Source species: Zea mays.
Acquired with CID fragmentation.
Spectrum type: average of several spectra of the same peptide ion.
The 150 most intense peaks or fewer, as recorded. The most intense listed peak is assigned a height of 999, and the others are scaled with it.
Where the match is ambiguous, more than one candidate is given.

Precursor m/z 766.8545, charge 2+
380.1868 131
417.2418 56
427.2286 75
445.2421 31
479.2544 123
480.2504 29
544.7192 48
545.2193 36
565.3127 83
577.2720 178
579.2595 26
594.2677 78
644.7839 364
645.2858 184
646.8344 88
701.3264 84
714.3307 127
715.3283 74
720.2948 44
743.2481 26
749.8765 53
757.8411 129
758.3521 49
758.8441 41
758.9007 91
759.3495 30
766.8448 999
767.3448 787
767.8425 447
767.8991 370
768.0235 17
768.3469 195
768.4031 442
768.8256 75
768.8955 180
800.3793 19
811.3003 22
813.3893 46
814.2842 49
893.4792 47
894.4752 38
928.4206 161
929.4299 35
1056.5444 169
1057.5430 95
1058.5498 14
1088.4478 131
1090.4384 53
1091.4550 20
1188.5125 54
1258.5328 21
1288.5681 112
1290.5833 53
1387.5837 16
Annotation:
m/z 417.2418: y5
m/z 427.2286: b4-H2O
m/z 445.2421: b4
m/z 544.7192: y10++
m/z 545.2193: y10++ 13C
m/z 577.2720: y6
m/z 644.7839: y12++
m/z 645.2858: y12++ 13C
m/z 701.3264: y13++
m/z 714.3307: y7
m/z 715.3283: y7 13C
m/z 720.2948: b6
m/z 757.8411: prec-H2O++
m/z 758.3521: prec-H2O++ 13C
m/z 758.8441: prec-H2O++ 13C2
m/z 759.3495: prec-H2O++ 13C3
m/z 766.8448: prec++
m/z 767.3448: prec++ 13C
m/z 767.8425: prec++ 13C2
m/z 768.3469: prec++ 13C3
m/z 813.3893: y8
m/z 928.4206: y9
m/z 929.4299: y9 13C
m/z 1088.4478: y10
m/z 1258.5328: b11
m/z 1288.5681: y12
Rank 1: MLTVC(cam)DVHC(cam)AAGAK
Reliability: 99%
Runners-up: none close
Mods: carbamidomethylation on C5 and carbamidomethylation on C9 | Calculated monoisotopic mass: 1531.6945 Da | Order not fixed by the main ion series: T3-V4, G12-K14